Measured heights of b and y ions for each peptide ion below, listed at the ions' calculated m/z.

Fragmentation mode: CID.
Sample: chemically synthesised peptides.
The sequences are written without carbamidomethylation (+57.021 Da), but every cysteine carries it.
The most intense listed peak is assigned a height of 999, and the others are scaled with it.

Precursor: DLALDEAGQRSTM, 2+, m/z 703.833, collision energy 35
229.118 250 b2+
251.106 260 y2+
300.155 699 b3+
338.138 190 y3+
413.239 330 b4+
440.203 50 y8++
494.239 909 y4+
497.717 100 y9++
528.266 280 b5+
535.267 849 b10++
554.259 330 y10++
578.783 200 b11++
589.777 629 y11++
622.298 300 y5+
629.307 999 b12++
646.319 380 y12++
657.309 460 b6+
679.319 759 y6+
728.346 799 b7+
750.356 300 y7+
785.368 290 b8+
879.399 260 y8+
913.426 280 b9+
994.426 659 y9+
1069.527 579 b10+
1107.510 210 y10+
1156.559 599 b11+
1178.547 120 y11+
1257.607 70 b12+

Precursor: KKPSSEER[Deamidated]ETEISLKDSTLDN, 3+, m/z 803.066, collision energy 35
248.088 70 y2+
257.197 20 b2+
361.172 40 y3+
462.219 40 y4+
472.246 20 b8++
536.767 40 b9++
549.251 40 y5+
587.291 50 b10++
617.812 20 y11++
651.812 230 b11++
657.357 40 b6+
664.278 40 y6+
668.336 10 y12++
708.354 589 b12++
732.857 20 y13++
751.870 200 b13++
786.399 190 b7+
792.373 360 y7+
808.412 30 b14++
872.460 170 b15++
905.457 170 y8+
929.973 110 b16++
943.484 60 b8+
973.489 160 b17++
992.490 360 y9+
1024.013 230 b18++
1072.527 190 b9+
1076.000 70 y19++
1080.555 999 b19++
1105.573 150 y10+
1138.069 629 b20++
1140.048 20 y20++
1173.575 30 b10+
1234.616 40 y11+
1335.664 30 y12+
1464.706 10 y13+

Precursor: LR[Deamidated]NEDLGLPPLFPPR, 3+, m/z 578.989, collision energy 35
369.224 30 y3+
412.245 999 y7++
456.743 90 b8++
505.269 40 b9++
516.293 20 y4+
610.338 10 b11++
683.872 50 b12++
726.430 40 y6+
799.394 20 b7+
823.482 100 y7+
912.479 400 b8+

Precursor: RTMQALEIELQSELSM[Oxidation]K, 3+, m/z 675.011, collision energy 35
259.131 30 b4++
294.148 90 y2+
312.157 20 y5++
351.192 30 b6++
381.180 639 y3+
389.197 20 b3+
415.713 70 b7++
419.702 60 y7++
472.255 160 b8++
476.244 150 y8++
494.264 290 y4+
517.255 100 b4+
536.776 519 b9++
540.766 30 y9++
588.292 120 b5+
593.318 609 b10++
597.308 130 y10++
623.307 260 y5+
657.348 999 b11++
661.829 60 y11++
700.864 200 b12++
701.376 280 b6+
710.339 659 y6+
718.371 30 y12++
753.890 30 y13++
765.385 559 b13++
817.919 50 y14++
821.927 799 b14++
830.419 310 b7+
838.398 390 y7+
865.443 230 b15++
883.439 40 y15++
933.963 60 y16++
938.961 270 b16++
943.503 190 b8+
951.482 210 y8+
1072.546 270 b9+
1080.524 60 y9+
1185.630 90 b10+
1193.608 30 y10+
1313.688 10 b11+
1322.651 20 y11+

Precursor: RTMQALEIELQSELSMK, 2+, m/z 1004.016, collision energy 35
365.185 310 y3+
478.269 270 y4+
517.255 90 b4+
536.776 110 b9++
588.292 80 b5+
589.310 20 y10++
593.318 50 b10++
607.312 70 y5+
694.344 360 y6+
701.376 569 b6+
765.385 150 b13++
809.921 80 y14++
821.927 120 b14++
822.403 110 y7+
830.419 320 b7+
925.966 320 y16++
930.963 130 b16++
935.487 360 y8+
943.503 709 b8+
1064.529 320 y9+
1072.546 999 b9+
1177.613 330 y10+
1185.630 659 b10+
1306.656 170 y11+
1313.688 679 b11+
1400.720 160 b12+
1419.740 50 y12+
1490.777 30 y13+
1529.763 669 b13+
1642.847 400 b14+
1729.879 240 b15+
1850.924 60 y16+
1860.919 150 b16+

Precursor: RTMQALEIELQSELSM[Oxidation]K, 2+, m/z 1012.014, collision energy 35
294.148 60 y2+
381.180 140 y3+
389.197 90 b3+
472.255 60 b8++
476.244 10 y8++
494.264 200 y4+
517.255 160 b4+
588.292 240 b5+
593.318 50 b10++
623.307 180 y5+
657.348 30 b11++
701.376 619 b6+
710.339 400 y6+
718.371 10 y12++
753.890 30 y13++
765.385 40 b13++
817.919 20 y14++
821.927 220 b14++
830.419 759 b7+
838.398 200 y7+
865.443 160 b15++
883.439 50 y15++
933.963 30 y16++
938.961 70 b16++
943.503 719 b8+
951.482 569 y8+
1072.546 999 b9+
1080.524 270 y9+
1185.630 549 b10+
1193.608 410 y10+
1313.688 899 b11+
1322.651 160 y11+
1400.720 230 b12+
1435.735 120 y12+
1506.772 60 y13+
1529.763 749 b13+
1642.847 719 b14+
1729.879 290 b15+

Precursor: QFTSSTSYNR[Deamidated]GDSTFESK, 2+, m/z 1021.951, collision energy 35
363.187 60 y3+
377.182 20 b3+
464.214 20 b4+
510.256 140 y4+
551.246 20 b5+
611.304 110 y5+
615.773 40 b11++
652.294 20 b6+
696.307 10 y12++
698.336 410 y6+
739.326 20 b7+
746.831 30 y13++
790.347 40 y14++
813.362 130 y7+
833.863 50 y15++
870.384 999 y8+
884.387 170 y16++
902.389 30 b8+
948.898 20 b17++
957.921 40 y17++
1027.469 20 y9+
1141.512 519 y10+
1173.517 80 b10+
1230.539 20 b11+
1304.575 270 y11+
1345.566 120 b12+
1391.607 420 y12+
1432.598 30 b13+
1492.655 170 y13+
1533.645 20 b14+
1579.687 100 y14+
1666.719 110 y15+
1680.714 30 b15+
1767.767 80 y16+
1809.756 70 b16+
1896.788 20 b17+

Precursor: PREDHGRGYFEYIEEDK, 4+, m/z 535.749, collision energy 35
249.619 40 b4++
262.140 60 y2+
317.158 90 y5++
318.148 20 b5++
356.837 10 b9+++
383.204 20 b3+
391.182 50 y3+
398.690 110 y6++
405.860 60 b10+++
448.874 669 b11+++
483.561 10 y11+++
498.231 60 b4+
502.568 90 y12+++
503.229 490 b12+++
520.225 490 y4+
548.255 30 y13+++
583.938 80 b14+++
586.597 40 y14+++
608.286 80 b10++
618.277 20 y9++
626.952 90 b15+++
633.309 330 y5+
635.290 20 b5+
665.294 30 b16+++
672.808 539 b11++
681.645 10 y16+++
753.349 30 y12++
754.339 999 b12++
796.372 190 y6+
810.881 100 b13++
875.403 30 b14++
925.415 10 y7+

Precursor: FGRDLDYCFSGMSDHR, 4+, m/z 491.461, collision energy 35
156.593 20 y2++
175.119 30 y1+
181.103 20 b3++
205.097 10 b2+
214.106 10 y3++
234.771 30 y6+++
238.616 20 b4++
257.622 70 y4++
295.158 10 b5++
312.178 170 y2+
312.805 90 y8+++
323.142 40 y5++
351.653 150 y6++
352.672 300 b6++
361.198 30 b3+
366.148 170 y9+++
395.169 460 y7++
420.503 849 y10+++
427.205 120 y3+
434.203 300 b7++
458.845 30 y11+++
468.703 999 y8++
476.225 110 b4+
496.540 20 y12+++
514.237 450 y4+
534.882 10 y13+++
548.719 899 y9++
586.916 30 y14+++
587.753 100 b9++
589.309 70 b5+
596.908 10 b15+++
605.923 210 y15+++
630.250 500 y10++
631.269 110 b10++
645.277 70 y5+
659.780 110 b11++
687.764 110 y11++
702.299 90 y6+
704.336 300 b6+
725.300 30 b12++
744.306 20 y12++
768.816 10 b13++
789.331 50 y7+
826.329 20 b14++
867.400 110 b7+
936.399 20 y8+
1027.430 30 b8+

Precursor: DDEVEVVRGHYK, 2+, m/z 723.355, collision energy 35
231.061 80 b2+
310.176 190 y2+
360.104 270 b3+
429.751 40 y7++
447.235 30 y3+
459.172 130 b4+
471.730 10 b8++
494.272 100 y8++
504.257 190 y4+
543.806 390 y9++
568.770 420 b10++
588.215 150 b5+
608.328 999 y10++
650.302 579 b11++
660.358 330 y5+
665.841 909 y11++
687.283 350 b6+
759.426 320 y6+
786.352 30 b7+
858.494 320 y7+
942.453 250 b8+
987.537 490 y8+
999.474 100 b9+
1086.605 80 y9+
1136.533 549 b10+
1299.596 180 b11+